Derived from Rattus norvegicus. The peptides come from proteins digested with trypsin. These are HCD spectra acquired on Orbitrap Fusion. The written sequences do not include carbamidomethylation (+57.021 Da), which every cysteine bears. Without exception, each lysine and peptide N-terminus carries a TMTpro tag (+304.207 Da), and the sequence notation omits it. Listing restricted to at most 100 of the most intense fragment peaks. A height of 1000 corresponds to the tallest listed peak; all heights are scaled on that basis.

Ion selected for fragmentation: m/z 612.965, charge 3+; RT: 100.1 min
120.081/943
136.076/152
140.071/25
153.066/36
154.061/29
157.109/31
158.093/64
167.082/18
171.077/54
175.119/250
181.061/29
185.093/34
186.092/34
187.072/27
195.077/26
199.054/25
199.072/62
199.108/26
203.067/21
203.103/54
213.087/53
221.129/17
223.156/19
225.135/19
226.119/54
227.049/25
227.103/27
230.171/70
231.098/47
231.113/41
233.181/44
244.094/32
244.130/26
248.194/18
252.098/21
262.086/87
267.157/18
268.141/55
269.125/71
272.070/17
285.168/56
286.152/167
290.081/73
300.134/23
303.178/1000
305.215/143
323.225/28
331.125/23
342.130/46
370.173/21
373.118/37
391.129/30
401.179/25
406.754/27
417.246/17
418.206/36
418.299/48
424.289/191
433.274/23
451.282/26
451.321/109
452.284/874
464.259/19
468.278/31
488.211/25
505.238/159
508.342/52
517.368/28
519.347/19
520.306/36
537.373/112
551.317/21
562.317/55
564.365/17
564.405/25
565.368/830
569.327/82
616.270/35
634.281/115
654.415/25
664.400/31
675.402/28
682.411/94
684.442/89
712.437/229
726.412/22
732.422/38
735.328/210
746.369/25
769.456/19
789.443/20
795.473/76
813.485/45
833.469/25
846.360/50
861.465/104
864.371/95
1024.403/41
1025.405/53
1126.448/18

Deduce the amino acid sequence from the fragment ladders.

The precursor's neutral mass is 1835.873 Da, given m/z 612.965 and charge 3+.

Reading the y ions from the C-terminus, with water plus a proton (19.018) as the start:
y1 175.119: +156.101 = R
y2 303.178: +128.059 = Q
y3 418.206: +115.028 = D
y4 505.238: +87.032 = S
y5 634.281: +129.043 = E
y6 735.328: +101.047 = T
y7 864.371: +129.043 = E
y8 1024.403: +160.032 = C(+57.02)
Remainder from the last y ion to MH+: 812.48 = an unread stretch

The b series goes from the N-terminus, and its starting value is a proton (1.007):
b1 452.284: +451.277 = F with the terminal +304.21
b2 565.368: +113.084 = L/I
b3 712.437: +147.069 = F
b4 813.485: +101.048 = T

The matched sequence, FLFTCETESDQR, has a theoretical mass of 1835.868 Da. The ladders do not distinguish L from I.

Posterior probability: 0.99
Peak annotations: 120.081 (immonium F), 157.109 (y1-H2O), 158.093 (y1-NH3), 175.119 (y1), 203.067 (int(SD)), 203.103 (int(ET-CO)), 213.087 (int(ET-H2O)), 231.098 (int(ET)), 244.094 (int(DQ)), 262.086 (int(TC)), 272.070 (int(CE-H2O)), 285.168 (y2-H2O), 286.152 (y2-NH3), 290.081 (int(CE)), 303.178 (y2), 305.215 (tag ion), 331.125 (int(SDQ)), 373.118 (int(TCE-H2O)), 391.129 (int(TCE)), 401.179 (y3-NH3), 418.206 (y3), 424.289 (a1), 452.284 (b1), 488.211 (y4-NH3), 505.238 (y4), 537.373 (a2), 565.368 (b2), 616.270 (y5-H2O), 634.281 (y5), 684.442 (a3), 712.437 (b3), 735.328 (y6), 795.473 (b4-H2O), 813.485 (b4), 846.360 (y7-H2O), 864.371 (y7), 1024.403 (y8), 1025.405 (y8 13C)